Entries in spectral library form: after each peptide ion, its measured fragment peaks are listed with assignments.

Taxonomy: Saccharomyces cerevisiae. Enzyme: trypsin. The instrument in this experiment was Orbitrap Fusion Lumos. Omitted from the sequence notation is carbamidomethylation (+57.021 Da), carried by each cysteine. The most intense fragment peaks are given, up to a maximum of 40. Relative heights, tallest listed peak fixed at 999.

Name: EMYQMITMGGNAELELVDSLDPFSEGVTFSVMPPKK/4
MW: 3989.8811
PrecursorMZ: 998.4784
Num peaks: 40
136.076 136 imm Y
178.261 130
215.139 121 IT internal
217.134 92
233.095 91 a2
243.134 192 EL internal
261.090 89 b2
292.129 190 YQ internal
323.208 120 PPK internal
423.169 157 MYQ internal
431.176 115 DSLD internal
469.313 999 y4
534.201 198 b4-H2O
552.213 115 b4
600.354 176 y5
617.291 77 PFSEGV internal
661.264 111
665.242 129 b5-H2O
683.253 251 b5
786.457 139 y7
796.338 290 b6
816.929 75 y15-H2O^2
825.931 440 y15^2
826.433 487 y15^2 M+1
879.377 96 b7-H2O
883.448 184 y16^2
933.526 107 y8
983.507 106 y18^2
1028.425 81 b8
1034.573 390 y9
1041.018 209 y19^2
1090.554 122 y20^2
1147.605 76
1190.660 383 y11
1211.612 76 y22^2
1319.703 136 y12
1327.547 74 b12
1406.736 258 y13
1650.856 472 y15
1765.891 108 y16
Estimated confidence: 0.99